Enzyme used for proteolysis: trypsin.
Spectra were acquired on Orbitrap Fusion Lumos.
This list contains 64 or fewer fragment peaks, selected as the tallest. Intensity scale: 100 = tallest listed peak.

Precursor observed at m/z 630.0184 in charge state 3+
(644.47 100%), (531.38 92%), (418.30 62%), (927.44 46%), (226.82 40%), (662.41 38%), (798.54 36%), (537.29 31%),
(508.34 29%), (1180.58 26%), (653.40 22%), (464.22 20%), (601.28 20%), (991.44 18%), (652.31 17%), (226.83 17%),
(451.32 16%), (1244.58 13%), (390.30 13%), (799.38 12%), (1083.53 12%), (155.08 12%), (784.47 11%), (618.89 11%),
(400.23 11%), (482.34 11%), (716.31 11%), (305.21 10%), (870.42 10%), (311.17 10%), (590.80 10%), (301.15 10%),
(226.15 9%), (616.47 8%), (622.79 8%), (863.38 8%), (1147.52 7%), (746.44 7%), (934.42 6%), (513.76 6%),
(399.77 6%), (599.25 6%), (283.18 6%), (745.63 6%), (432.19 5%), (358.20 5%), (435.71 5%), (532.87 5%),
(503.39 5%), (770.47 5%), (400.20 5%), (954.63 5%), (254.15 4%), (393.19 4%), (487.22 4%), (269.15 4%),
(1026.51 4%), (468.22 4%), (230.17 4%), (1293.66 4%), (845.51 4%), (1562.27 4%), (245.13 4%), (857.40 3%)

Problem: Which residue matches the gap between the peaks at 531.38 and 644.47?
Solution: With a residue mass of 113.08, leucine or isoleucine (L/I) matches the gap of 113.09.

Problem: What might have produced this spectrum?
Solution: [TMTpro]-IILPGVGAFDHAM[Oxidation]AR
Confidence in the match: 99%

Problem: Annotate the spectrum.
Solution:
y3	393.19
y4	464.22
y5	601.28
y5++	301.15
y6	716.31
y7	863.38
y7++	432.19
y8	934.42
y9	991.44
y11	1147.52
y12	1244.58
y12++	622.79
b1	418.30
b2	531.38
b3	644.47
b5	798.54
b7	954.63
y4-CH4SO	400.23
y5-CH4SO	537.29
y5-CH4SO++	269.15
y6-CH4SO	652.31
y7-CH4SO	799.38
y7-CH4SO++	400.20
y8-CH4SO	870.42
y9-CH4SO	927.44
y9-H2O++	487.22
y10-CH4SO	1026.51
y11-CH4SO	1083.53
y12-CH4SO	1180.58
y12-CH4SO++	590.80
y13-CH4SO	1293.66
a1	390.30
a2	503.39
a3	616.47
PG internal	155.08
PGV internal	254.15
PGVG internal	311.17
intact tag	305.21

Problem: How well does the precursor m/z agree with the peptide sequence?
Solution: Against the calculated m/z of 630.0193, the error is -1.5 ppm.

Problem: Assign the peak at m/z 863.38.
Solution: The ion y7 gives the peak at m/z 863.38; it corresponds to the last 7 residues (FDHAMAR), charge 1+.